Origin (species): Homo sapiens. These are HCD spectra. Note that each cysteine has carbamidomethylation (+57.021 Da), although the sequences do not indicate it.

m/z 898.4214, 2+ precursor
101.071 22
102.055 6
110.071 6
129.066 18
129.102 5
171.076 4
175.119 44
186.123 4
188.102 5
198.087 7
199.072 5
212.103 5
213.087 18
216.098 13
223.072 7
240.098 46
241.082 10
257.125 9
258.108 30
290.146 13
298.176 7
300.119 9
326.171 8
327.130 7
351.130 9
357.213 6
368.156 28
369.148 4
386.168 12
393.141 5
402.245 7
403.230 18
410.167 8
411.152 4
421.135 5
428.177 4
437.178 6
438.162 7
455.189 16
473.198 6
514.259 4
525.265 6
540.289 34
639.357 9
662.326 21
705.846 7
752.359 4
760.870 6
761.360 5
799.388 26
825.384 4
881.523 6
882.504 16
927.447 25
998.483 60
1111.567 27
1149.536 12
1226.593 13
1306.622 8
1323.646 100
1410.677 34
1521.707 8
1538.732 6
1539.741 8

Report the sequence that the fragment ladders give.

For the precursor at m/z 898.4214 in charge state 2+, the neutral mass is 1794.828 Da.

The y series is read from the C-terminus and starts from water plus a proton (19.018):
y1 175.119: +156.101 = R
y2 290.146: +115.027 = D
y3 403.230: +113.084 = L/I
y4 540.289: +137.059 = H
y5 639.357: +99.068 = V
y6 799.388: +160.031 = C(+57.02)
y7 927.447: +128.059 = Q
y8 998.483: +71.036 = A
y9 1111.567: +113.084 = L/I
y10 1226.593: +115.026 = D
y11 1323.646: +97.053 = P
y12 1410.677: +87.031 = S
y13 1538.732: +128.055 = Q
From the final y ion to the whole peptide (MH+): 257.10 = a gap, perhaps A + W, or E + Q

The b series goes from the N-terminus, and its starting value is a proton (1.007):
b2 258.108: +257.101 = a gap, perhaps A + W, or C(+57.02) + P, or E + Q
b3 386.168: +128.060 = Q
b4 473.198: +87.030 = S

The steps fix (257.101 Da)QSPDLAQCVHLDR, where a mass stands for residues that they leave open. Mass does not tell L from I, so L stands for either.

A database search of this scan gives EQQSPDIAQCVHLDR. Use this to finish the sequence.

257.101 Da is EQ, whose residues add up to 257.101.
Total: 1794.832 Da calculated, 1794.828 Da from the precursor.

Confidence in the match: very strong
Identified fragments: {"y11": 1323.646, "y8": 998.483, "b2-H2O": 240.098, "y1": 175.119, "y12": 1410.677, "y4": 540.289, "b2": 258.108, "b3-H2O": 368.156, "y9": 1111.567, "y6": 799.388, "y7": 927.447, "immonium Q": 101.071, "y11²⁺": 662.326, "int. PD": 213.087, "y3": 403.230, "b4-H2O": 455.189, "y2": 290.146, "y10": 1226.593, "int. QS": 216.098, "b3": 386.168, "b2-NH3": 241.082, "int. SPD": 300.119, "int. QQ": 257.125, "y5": 639.357, "y11-NH3": 1306.622, "y13 M+1": 1539.741, "y13-NH3": 1521.707, "int. PDI": 326.171, "y12²⁺": 705.846, "int. QS-H2O": 198.087, "y13": 1538.732, "y13-H2O²⁺": 760.870, "a1": 102.055, "b4": 473.198, "int. PDIAQ": 525.265, "immonium H": 110.071, "int. QS-CO": 188.102, "y13-NH3²⁺": 761.360, "y14-NH3²⁺": 825.384, "int. QSPD": 428.177}